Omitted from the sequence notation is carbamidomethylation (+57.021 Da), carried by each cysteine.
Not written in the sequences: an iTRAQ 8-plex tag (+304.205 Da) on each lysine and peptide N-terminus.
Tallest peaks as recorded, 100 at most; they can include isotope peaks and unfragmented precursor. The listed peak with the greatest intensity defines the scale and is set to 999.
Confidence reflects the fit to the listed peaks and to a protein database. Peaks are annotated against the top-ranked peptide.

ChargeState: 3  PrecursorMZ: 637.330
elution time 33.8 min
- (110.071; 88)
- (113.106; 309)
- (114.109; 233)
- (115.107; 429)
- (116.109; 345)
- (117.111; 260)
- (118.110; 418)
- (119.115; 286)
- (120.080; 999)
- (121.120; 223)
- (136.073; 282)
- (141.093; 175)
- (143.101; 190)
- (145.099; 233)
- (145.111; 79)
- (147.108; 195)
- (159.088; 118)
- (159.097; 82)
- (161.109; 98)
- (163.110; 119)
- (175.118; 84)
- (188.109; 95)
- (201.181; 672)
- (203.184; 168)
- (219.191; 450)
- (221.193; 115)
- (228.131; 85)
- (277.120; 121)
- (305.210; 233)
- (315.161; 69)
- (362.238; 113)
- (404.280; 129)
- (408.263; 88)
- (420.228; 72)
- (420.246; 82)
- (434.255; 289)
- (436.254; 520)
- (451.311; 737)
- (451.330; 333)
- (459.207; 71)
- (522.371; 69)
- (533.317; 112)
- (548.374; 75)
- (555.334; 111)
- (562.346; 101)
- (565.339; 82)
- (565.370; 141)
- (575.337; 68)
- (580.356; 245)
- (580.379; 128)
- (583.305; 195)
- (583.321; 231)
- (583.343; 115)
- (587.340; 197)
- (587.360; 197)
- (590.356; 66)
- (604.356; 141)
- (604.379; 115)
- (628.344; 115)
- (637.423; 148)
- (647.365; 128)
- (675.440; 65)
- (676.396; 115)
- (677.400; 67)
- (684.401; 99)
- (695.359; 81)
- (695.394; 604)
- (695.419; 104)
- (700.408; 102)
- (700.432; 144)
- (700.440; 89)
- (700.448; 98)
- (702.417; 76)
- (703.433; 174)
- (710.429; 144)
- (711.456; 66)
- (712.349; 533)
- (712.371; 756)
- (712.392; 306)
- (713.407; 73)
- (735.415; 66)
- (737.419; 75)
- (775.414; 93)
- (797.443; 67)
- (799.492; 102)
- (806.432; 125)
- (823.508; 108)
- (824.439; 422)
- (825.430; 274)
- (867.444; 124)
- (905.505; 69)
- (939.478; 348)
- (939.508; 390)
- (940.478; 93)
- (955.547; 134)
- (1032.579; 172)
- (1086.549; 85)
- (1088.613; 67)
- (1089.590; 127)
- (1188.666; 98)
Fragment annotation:
451.311 y1
580.356 y2
695.394 y3
824.439 y4
436.254 b1
583.321 b2
712.371 b3
939.478 b5
1086.549 b6
562.346 y2-18
806.432 y4-18
408.263 a1
555.334 a2
305.210 tag ion
113.106 reporter ion
114.109 reporter ion
115.107 reporter ion
116.109 reporter ion
117.111 reporter ion
118.110 reporter ion
119.115 reporter ion
121.120 reporter ion
940.478 b5 isotope
Possible sequences: {"MFEINFEN[Deamidated]EK": "confident"}
Mods: deamidation on N8; Calculated mass: 1908.9753 Da; Residues whose order the peaks leave open: I4-N5

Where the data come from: Organism(s): Arachis hypogaea. Digestion protease: trypsin. Mass spectrometer used: TripleTOF 5600.